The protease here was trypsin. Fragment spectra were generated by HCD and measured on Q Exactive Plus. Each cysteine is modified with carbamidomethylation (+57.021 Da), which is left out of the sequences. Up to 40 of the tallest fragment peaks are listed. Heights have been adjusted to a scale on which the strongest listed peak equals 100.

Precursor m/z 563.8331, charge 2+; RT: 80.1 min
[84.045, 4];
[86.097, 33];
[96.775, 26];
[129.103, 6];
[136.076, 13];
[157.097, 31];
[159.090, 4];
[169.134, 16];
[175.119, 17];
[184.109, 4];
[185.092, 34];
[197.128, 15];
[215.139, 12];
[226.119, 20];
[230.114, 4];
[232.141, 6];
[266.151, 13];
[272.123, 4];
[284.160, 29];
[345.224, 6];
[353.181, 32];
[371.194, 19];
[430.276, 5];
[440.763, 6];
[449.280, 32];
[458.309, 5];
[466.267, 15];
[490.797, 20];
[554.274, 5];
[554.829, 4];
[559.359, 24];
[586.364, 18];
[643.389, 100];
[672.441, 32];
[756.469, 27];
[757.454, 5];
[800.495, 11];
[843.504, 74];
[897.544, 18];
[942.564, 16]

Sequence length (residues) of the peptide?
Number of residues: 12.

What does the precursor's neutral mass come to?
1125.652 Da; that is (m/z − 1.00728) times 2.

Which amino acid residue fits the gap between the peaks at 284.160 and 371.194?
Difference 87.034, in line with serine (S) (residue mass 87.032).

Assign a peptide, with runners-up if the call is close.
SPVSIGGVVVGR (almost certain)

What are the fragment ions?
* 86.097 = immonium L/I
* 157.097 = a2
* 169.134 = int PV-CO
* 175.119 = y1
* 185.092 = b2
* 197.128 = int PV
* 232.141 = y2
* 266.151 = b3-H2O
* 284.160 = b3
* 353.181 = b4-H2O
* 371.194 = b4
* 430.276 = y4
* 466.267 = b5-H2O
* 554.829 = precursor-H2O++
* 586.364 = y6
* 643.389 = y7
* 756.469 = y8
* 843.504 = y9
* 942.564 = y10